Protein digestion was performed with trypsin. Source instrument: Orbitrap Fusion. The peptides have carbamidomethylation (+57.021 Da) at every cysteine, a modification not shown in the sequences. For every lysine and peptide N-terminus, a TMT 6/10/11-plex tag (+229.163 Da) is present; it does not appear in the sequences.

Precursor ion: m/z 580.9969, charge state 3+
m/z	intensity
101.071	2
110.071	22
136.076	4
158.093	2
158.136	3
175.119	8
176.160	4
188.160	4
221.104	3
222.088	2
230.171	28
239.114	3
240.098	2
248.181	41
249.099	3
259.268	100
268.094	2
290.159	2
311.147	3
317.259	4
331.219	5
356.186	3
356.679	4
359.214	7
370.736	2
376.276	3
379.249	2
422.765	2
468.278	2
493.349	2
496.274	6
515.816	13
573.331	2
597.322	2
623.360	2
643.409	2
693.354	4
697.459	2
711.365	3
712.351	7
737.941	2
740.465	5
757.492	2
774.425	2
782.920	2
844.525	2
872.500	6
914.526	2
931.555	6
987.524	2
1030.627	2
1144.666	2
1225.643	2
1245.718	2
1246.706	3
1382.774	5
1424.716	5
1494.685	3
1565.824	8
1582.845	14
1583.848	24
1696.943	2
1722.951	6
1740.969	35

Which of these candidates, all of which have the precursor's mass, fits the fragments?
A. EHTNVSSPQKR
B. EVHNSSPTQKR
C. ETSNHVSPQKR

It's A: EHTNVSSPQKR. The b and y ion matches total 17 for A, 3 for B and 7 for C.

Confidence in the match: almost certain, 99%
What each peak is: 101.071 is Q immonium | 110.071 is H immonium | 158.093 is y_1-NH3 | 175.119 is y_1 | 230.171 is cleaved tag | 290.159 is b_3-H2O²⁺ | 331.219 is a_1 | 356.186 is b_4²⁺ | 359.214 is b_1 | 370.736 is y_4-NH3²⁺ | 379.249 is y_4²⁺ | 422.765 is y_5²⁺ | 468.278 is a_2 | 496.274 is b_2 | 515.816 is y_7²⁺ | 597.322 is b_3 | 623.360 is y_9²⁺ | 643.409 is y_3-NH3 | 693.354 is b_4-H2O | 711.365 is b_4 | 740.465 is y_4-NH3 | 757.492 is y_4 | 844.525 is y_5 | 914.526 is y_6-NH3 | 931.555 is y_6 | 1030.627 is y_7 | 1144.666 is y_8 | 1245.718 is y_9 | 1382.774 is y_10